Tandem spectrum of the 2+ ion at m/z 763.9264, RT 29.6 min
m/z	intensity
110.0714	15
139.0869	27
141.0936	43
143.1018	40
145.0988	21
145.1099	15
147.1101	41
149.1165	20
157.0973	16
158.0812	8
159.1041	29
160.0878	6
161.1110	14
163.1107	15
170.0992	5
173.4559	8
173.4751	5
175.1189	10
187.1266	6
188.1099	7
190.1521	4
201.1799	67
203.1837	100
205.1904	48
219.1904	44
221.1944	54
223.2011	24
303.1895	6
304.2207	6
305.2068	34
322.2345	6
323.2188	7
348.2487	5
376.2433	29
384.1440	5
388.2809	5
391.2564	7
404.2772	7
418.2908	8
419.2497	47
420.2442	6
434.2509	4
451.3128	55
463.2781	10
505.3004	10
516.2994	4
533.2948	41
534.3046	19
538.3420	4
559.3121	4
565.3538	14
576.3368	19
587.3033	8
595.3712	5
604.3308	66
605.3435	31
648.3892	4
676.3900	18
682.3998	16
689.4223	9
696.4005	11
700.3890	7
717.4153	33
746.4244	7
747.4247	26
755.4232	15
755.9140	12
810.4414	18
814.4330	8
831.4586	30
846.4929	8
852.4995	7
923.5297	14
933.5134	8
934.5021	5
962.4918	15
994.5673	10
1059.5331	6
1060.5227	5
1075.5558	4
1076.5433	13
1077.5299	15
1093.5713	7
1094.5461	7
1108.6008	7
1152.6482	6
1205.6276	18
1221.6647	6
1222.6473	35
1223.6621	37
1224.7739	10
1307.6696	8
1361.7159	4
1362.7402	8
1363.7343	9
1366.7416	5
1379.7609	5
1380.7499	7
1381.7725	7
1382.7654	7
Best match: (itraq8)-NNAINMNK(itraq8)
Confidence: weak, 50%
Close rivals: (itraq8)-NNALNMNK(itraq8) (weak, 50%)
I/L variants: identical fragment masses.
Precursor neutral mass: 1525.838 Da
Annotated peaks, assuming the first: 451.3128 -> y1; 565.3538 -> y2; 696.4005 -> y3; 810.4414 -> y4; 923.5297 -> y5; 994.5673 -> y6; 1108.6008 -> y7; 419.2497 -> b1; 533.2948 -> b2; 604.3308 -> b3; 717.4153 -> b4; 831.4586 -> b5; 962.4918 -> b6; 1076.5433 -> b7; 587.3033 -> b3-NH3; 700.3890 -> b4-NH3; 814.4330 -> b5-NH3; 1059.5331 -> b7-NH3; 391.2564 -> a1; 505.3004 -> a2; 576.3368 -> a3; 689.4223 -> a4; 934.5021 -> a6; 755.4232 -> parent-NH3++

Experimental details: Biological source: Sus scrofa domesticus. Muscle lysed in SDS/urea buffer with PMSF, reduced with TCEP, alkylated with iodoacetamide, trypsin digested, iTRAQ 8-plex labelled, pooled and fractionated; nano-LC-MS/MS on an Orbitrap instrument. Experimental condition: run type: fraction series; strain: Duroc x Landrace x Large White crossbred; material: longissimus dorsi skeletal muscle; multiplexed diets: control (1.31% lysine), lysine deficiency (0.83% lysine), lysine rescue, pooled reference; fraction: 14. Protein digestion was performed with trypsin. The peptide ions were fragmented by HCD; the mass spectrometer was Orbitrap Fusion.